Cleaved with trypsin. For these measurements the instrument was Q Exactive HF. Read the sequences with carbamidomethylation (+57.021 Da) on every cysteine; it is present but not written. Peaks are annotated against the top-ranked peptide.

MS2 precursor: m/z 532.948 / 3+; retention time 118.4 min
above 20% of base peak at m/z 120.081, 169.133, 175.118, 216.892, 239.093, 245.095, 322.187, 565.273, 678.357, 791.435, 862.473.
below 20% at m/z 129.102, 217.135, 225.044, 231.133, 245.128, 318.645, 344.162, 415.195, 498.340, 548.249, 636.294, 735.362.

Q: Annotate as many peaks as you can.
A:
m/z 175.12: y1 +R
m/z 322.19: y2 +F
m/z 565.27: y4 +NE
m/z 678.36: y5 +L
m/z 791.44: y6 +L
m/z 862.47: y7 +A
m/z 245.13: b2 +IM
m/z 636.29: b5 +FPM[Oxidation]
m/z 735.36: b6 +V
m/z 548.25: y4-NH3
m/z 217.14: a2
m/z 245.10: int PM[Oxidation]
m/z 344.16: int PM[Oxidation]V
m/z 120.08: imm(F)

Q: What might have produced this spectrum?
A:
- IMFPM[Oxidation]VALLNEFR, probable
- IM[Oxidation]FPMVALLNEFR, outside chance

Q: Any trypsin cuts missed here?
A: The peptide contains none.

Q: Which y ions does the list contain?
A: y1, y2, y4, y5, y6 and y7.

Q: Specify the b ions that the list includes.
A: b2, b5 and b6.